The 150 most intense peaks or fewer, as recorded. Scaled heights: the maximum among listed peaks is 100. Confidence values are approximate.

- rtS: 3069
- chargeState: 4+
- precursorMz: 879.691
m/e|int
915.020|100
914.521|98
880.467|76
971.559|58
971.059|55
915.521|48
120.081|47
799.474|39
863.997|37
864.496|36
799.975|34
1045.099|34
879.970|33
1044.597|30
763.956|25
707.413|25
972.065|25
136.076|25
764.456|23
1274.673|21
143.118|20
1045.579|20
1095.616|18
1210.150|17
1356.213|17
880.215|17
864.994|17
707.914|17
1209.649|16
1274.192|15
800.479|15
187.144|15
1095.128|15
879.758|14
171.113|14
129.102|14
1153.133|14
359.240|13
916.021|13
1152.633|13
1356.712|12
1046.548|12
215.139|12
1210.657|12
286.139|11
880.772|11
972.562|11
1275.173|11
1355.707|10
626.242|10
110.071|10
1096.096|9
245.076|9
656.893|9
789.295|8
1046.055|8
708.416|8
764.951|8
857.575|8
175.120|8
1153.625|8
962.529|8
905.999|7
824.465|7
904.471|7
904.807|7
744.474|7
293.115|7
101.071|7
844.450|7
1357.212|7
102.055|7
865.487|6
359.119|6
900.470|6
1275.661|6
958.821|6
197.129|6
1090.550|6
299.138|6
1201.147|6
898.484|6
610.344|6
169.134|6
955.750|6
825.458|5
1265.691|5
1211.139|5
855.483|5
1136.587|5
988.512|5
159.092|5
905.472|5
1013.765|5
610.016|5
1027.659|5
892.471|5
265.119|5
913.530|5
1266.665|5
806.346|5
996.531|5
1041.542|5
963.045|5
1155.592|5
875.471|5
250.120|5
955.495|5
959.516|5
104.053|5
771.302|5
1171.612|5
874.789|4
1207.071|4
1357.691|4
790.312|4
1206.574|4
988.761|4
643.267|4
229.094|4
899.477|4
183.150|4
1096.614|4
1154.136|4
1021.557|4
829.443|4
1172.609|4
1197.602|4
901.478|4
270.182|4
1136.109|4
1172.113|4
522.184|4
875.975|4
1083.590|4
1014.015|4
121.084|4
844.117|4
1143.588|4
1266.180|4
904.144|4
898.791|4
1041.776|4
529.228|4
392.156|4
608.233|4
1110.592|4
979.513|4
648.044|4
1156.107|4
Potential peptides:
1) GLDENNYYENDTFLTEALTQEALKRLDAIR (secure, 99%)
PTMs: none | Formula: C153H239N41O54 | Share of listed intensity explained: 66% | Bonds covered: 19 of 29 | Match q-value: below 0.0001 | Organism: Akkermansia muciniphila
Fragment matches: Imm-Q (101.071) | Imm-E (102.055) | Imm-F (120.081) | Imm-F+i (121.084) | Imm-Y (136.076) | a2 (143.118) | b2 (171.113) | y1 (175.120) | int LT-28 (187.144) | int LT-18 (197.129) | int LT (215.139) | int NN (229.094) | int DE (245.076) | int YE-28 (265.119) | b3 (286.139) | int YE (293.115) | int DEN (359.119) | y3 (359.240) | int NNY (392.156) | int YEND (522.184) | b5 (529.228) | y16(3+) (610.016) | b6-17 (626.242) | b6 (643.267) | y11(2+) (656.893) | y12(2+) (707.413) | y12(2+)+i (707.914) | y12(2+)+2i (708.416) | y13(2+) (763.956) | y13(2+)+i (764.456) | y13(2+)+2i (764.951) | y14(2+) (799.474) | y14(2+)+i (799.975) | y14(2+)+2i (800.479) | b7 (806.346) | y15-17(2+) (855.483) | y15(2+) (863.997) | y15(2+)+i (864.496) | y15(2+)+2i (864.994) | y23(3+) (904.144) | y23(3+)+i (904.471) | y23(3+)+2i (904.807) | y16-17(2+) (905.999) | y16(2+) (914.521) | y16(2+)+i (915.020) | y16(2+)+2i (915.521) | y16(2+)+3i (916.021) | y17(2+) (971.059) | y17(2+)+i (971.559) | y17(2+)+2i (972.065) | y17(2+)+3i (972.562) | y18(2+) (1044.597) | y18(2+)+i (1045.099) | y19(2+) (1095.128) | y20(2+) (1152.633) | y20(2+)+i (1153.133) | y21-17(2+) (1201.147) | y21(2+) (1209.649) | y21(2+)+i (1210.150) | y21(2+)+2i (1210.657) | y22(2+) (1274.192) | y23(2+) (1355.707) | y23(2+)+i (1356.213) | y23(2+)+2i (1356.712) | y23(2+)+3i (1357.212)

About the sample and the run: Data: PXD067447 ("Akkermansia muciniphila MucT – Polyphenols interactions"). Source species: Akkermansia muciniphila ATCC BAA-835. Sample conditions: strain: MucT (ATCC BAA-835); material: cells; medium: basal medium; treatment: vehicle control; time: 12 h. Protein digestion was performed with trypsin. For these measurements the instrument was Orbitrap Exploris 480 and fragmentation was done by HCD.